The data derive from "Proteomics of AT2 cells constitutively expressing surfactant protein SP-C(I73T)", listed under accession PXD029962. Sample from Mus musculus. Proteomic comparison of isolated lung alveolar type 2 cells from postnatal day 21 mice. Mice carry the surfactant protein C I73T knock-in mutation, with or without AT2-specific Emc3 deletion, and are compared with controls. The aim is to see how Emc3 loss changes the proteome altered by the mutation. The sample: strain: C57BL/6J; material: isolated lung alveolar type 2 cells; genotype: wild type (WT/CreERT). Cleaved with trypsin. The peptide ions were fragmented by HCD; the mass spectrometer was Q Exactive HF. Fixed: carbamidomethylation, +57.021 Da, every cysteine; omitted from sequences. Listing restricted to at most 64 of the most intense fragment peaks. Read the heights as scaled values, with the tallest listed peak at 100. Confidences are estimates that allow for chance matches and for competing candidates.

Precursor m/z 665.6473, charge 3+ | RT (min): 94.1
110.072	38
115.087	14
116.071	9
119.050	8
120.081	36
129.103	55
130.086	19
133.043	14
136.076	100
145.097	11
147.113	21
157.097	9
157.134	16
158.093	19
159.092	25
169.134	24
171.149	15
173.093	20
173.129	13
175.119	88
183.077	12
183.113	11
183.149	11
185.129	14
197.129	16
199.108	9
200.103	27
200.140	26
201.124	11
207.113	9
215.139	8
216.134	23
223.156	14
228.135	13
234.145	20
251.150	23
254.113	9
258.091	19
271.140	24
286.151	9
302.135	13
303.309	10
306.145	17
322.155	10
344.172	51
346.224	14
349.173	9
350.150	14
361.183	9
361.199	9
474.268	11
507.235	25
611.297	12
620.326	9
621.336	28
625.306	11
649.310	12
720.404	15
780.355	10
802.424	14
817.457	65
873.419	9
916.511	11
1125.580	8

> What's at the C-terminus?
Arginine (R)

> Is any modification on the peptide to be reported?
None to report.

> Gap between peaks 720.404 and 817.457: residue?
The interval measures 97.053 and matches proline (P), residue mass 97.053.

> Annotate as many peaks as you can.
110.072  imm. H
120.081  imm. F
133.043  imm. C(cam)
136.076  imm. Y
158.093  y1-NH3
175.119  y1
223.156  a2
251.150  b2
286.151  y2-H2O
346.224  b3-H2O
361.183  y3
474.268  y4
611.297  b5
621.336  y5
720.404  y6
817.457  y7

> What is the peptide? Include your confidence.
1. HLLSCYDSSDPVFLGER (0.99)

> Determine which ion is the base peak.
m/z 136.076 is imm. Y: the immonium ion of tyrosine.

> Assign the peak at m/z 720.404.
It is y6 at m/z 720.404: the last 6 residues (VFLGER), charge 1+.

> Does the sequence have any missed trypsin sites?
None present.